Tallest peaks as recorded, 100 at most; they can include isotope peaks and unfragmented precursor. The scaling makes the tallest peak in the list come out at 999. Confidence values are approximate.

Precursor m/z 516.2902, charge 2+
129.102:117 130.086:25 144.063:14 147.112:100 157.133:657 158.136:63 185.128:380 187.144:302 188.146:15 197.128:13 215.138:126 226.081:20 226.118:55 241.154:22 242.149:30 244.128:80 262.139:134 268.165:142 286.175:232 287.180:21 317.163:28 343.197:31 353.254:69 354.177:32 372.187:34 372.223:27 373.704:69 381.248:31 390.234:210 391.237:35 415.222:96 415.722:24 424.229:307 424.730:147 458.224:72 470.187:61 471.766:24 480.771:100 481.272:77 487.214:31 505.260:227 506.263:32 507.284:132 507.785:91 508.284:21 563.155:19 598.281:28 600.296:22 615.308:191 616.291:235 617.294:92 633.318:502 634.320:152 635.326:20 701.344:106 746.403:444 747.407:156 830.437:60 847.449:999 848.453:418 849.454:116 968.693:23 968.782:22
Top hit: ALTIQDKDK [0.99]
PTMs: none
Molecular formula: C44H78N12O16
Monoisotopic mass: 1030.5659 Da
Cleavages seen: 8 of 8
From protein: Ribosomal protein L5 (SS50377_19211, V6LLC9)
Neutral mass: 1030.566 Da
Fragment annotation: 129.10 is y1-H2O; 130.09 is y1-NH3; 147.11 is y1; 157.13 is a2; 158.14 is a2 isotope; 185.13 is b2; 187.14 is internal LT-CO; 188.15 is internal LT-CO isotope; 197.13 is internal LT-H2O; 215.14 is internal LT; 242.15 is internal IQ; 244.13 is y2-H2O; 262.14 is y2; 268.17 is b3-H2O; 286.18 is b3; 287.18 is b3 isotope; 317.16 is y5^2; 343.20 is internal TIQ; 372.19 is internal QDK; 372.22 is y3-H2O; 373.70 is y6^2; 381.25 is b4-H2O; 390.23 is y3; 391.24 is y3 isotope; 415.22 is y7-H2O^2; 415.72 is y7-H2O^2 isotope; 424.23 is y7^2; 424.73 is y7^2 isotope; 458.22 is internal TIQD; 471.77 is y8-H2O^2; 480.77 is y8^2; 481.27 is y8^2 isotope; 487.21 is internal QDKD; 505.26 is y4; 506.26 is y4 isotope; 507.28 is p-H2O^2; 507.79 is p-H2O^2 isotope; 508.28 is p-H2O^2 2nd isotope; 615.31 is y5-H2O; 616.29 is y5-NH3; 617.29 is y5-NH3 isotope; 633.32 is y5; 634.32 is y5 isotope; 635.33 is y5 2nd isotope; 746.40 is y6; 747.41 is y6 isotope; 847.45 is y7; 848.45 is y7 isotope; 849.45 is y7 2nd isotope

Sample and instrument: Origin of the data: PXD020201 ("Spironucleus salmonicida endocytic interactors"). The sample was prepared from Spironucleus salmonicida. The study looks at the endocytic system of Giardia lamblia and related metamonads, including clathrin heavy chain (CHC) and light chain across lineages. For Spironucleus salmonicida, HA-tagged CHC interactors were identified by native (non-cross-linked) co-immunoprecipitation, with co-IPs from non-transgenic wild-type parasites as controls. Digest: trypsin. Instrument: Orbitrap Fusion Lumos.